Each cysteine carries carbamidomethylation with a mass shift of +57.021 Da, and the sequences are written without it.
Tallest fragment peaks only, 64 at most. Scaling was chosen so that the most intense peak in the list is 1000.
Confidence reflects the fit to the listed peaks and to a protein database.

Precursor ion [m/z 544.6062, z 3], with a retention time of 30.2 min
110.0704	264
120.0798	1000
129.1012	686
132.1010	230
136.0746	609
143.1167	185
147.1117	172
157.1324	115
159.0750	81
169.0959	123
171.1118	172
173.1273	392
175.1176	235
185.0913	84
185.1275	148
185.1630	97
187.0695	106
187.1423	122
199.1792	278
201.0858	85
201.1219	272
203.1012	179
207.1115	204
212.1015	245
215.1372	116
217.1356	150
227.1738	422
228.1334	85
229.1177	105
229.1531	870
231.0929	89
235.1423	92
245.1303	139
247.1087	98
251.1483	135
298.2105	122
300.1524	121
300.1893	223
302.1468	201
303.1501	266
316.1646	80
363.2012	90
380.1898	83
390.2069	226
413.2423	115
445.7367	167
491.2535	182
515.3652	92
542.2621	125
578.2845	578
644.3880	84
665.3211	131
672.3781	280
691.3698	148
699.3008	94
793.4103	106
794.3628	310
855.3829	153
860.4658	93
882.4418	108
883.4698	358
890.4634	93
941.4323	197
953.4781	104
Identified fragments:
175.1176,y1
390.2069,y4
491.2535,y5
578.2845,y6
691.3698,y7
251.1483,b2
380.1898,b3
665.3211,b6
794.3628,b7
941.4323,b8
110.0704,imm H
120.0798,imm F
Peptide matches: {"LHEEGVEFLSTGGTR": "99%"}
Elemental formula: C70H110N20O25
Calculated mass: 1630.7951 Da
Matched intensity: 26%
Cleavages seen: 9 of 14
Precursor neutral mass: 1630.797 Da

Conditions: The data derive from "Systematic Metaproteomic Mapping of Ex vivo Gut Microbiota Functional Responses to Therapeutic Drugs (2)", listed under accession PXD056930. Sample details: organism: human gut metagenome; material: feces (ex vivo cultured gut microbiota). Protease for the digest: trypsin. The spectra come from Orbitrap Exploris 480, and fragmentation was by HCD.